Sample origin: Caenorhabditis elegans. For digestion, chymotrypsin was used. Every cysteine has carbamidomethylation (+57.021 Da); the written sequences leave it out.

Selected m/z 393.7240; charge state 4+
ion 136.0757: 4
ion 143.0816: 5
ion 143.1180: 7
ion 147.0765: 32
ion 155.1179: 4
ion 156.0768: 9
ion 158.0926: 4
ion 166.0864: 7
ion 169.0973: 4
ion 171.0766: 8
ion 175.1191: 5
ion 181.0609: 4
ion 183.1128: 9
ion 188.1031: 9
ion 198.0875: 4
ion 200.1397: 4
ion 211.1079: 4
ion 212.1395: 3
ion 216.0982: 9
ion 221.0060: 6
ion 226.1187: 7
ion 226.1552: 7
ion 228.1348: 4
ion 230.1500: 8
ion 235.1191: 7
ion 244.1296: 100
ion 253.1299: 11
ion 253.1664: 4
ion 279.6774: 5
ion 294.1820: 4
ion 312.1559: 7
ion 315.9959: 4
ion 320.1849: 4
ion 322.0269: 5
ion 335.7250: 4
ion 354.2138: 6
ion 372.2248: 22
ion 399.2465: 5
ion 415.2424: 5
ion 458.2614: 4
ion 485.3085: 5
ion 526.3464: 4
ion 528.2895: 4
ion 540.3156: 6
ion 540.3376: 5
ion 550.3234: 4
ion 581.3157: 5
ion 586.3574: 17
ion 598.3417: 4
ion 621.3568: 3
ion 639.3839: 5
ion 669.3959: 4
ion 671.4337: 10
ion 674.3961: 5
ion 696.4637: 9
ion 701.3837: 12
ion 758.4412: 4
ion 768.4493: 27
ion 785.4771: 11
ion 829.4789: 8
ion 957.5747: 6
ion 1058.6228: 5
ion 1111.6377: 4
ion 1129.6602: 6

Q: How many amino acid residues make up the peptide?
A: It has 14 residues.

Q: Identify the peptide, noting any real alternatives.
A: LNTNATKKDTIKPQ, very high

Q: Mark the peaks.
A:
* 147.0765 = y_1
* 188.1031 = NT-CO internal
* 198.0875 = NT-H2O internal
* 200.1397 = a_2
* 211.1079 = b_2-NH3
* 212.1395 = TK-H2O internal
* 216.0982 = NT internal
* 226.1187 = y_2-H2O
* 226.1552 = KP internal
* 228.1348 = b_2
* 230.1500 = TK internal
* 244.1296 = y_2
* 312.1559 = b_3-NH3
* 354.2138 = y_3-H2O
* 372.2248 = y_3
* 415.2424 = y_7 2+
* 458.2614 = KDTI internal
* 485.3085 = y_4
* 586.3574 = y_5
* 701.3837 = y_6
* 829.4789 = y_7
* 957.5747 = y_8
* 1058.6228 = y_9
* 1129.6602 = y_10